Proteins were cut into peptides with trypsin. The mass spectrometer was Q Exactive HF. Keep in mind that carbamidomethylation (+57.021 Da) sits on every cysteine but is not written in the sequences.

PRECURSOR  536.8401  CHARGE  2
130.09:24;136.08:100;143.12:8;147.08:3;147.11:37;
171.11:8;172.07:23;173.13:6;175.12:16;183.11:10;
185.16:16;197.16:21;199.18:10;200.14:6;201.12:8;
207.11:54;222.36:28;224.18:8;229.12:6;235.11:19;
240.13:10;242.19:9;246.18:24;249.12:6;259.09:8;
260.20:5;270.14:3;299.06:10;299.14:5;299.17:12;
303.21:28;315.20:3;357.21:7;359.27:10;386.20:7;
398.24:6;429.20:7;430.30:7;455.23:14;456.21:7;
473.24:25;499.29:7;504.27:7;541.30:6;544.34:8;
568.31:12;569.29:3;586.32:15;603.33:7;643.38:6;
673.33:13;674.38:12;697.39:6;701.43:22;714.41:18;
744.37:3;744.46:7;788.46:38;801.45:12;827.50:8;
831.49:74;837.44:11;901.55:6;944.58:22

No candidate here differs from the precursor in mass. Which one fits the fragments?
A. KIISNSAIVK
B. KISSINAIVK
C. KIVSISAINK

B, sequence KISSINAIVK.

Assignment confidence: confident, 99%
Marked peaks: {"y1-17": 130.09, "y1": 147.11, "b2-18": 224.18, "b2": 242.19, "y2": 246.18, "int. INA": 299.17, "y3": 359.27, "int. SINA": 386.20, "b4-18": 398.24, "y4": 430.30, "y5": 544.34, "b6": 643.38, "b7-17": 697.39, "b7": 714.41, "y7": 744.46, "b8": 827.50, "y8": 831.49, "y9": 944.58}